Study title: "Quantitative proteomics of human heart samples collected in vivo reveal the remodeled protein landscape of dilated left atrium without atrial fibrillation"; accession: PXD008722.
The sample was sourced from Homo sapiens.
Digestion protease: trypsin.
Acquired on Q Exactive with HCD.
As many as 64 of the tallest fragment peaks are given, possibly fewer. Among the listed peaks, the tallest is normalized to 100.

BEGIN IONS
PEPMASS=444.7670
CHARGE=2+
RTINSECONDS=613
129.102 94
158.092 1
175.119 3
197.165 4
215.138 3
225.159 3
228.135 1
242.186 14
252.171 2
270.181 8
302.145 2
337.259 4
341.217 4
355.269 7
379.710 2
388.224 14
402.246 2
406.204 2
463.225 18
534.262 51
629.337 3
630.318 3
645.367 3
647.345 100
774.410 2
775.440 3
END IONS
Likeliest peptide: LKLAGSSGR [0.99]
Modified residues: none; Formula: C37H69N13O12; Precursor mass error: +0.7 ppm; From protein: Plakophilin-2 (PKP2, Q99959); Taxon: Homo sapiens; Measured neutral mass: 887.519 Da; Stretches of unproven order: S6-G8
What each peak is: y7 647.345 | y6 534.262 | y5 463.225 | y8(2+) 388.224 | b2 242.186 | b3 355.269 | b3-H2O 337.259 | y1 175.119 | y8 775.440 | b2-NH3 225.159 | y7-H2O 629.337 | y7-NH3 630.318 | y4 406.204 | y8-NH3(2+) 379.710 | y3-NH3 302.145 | y1-NH3 158.092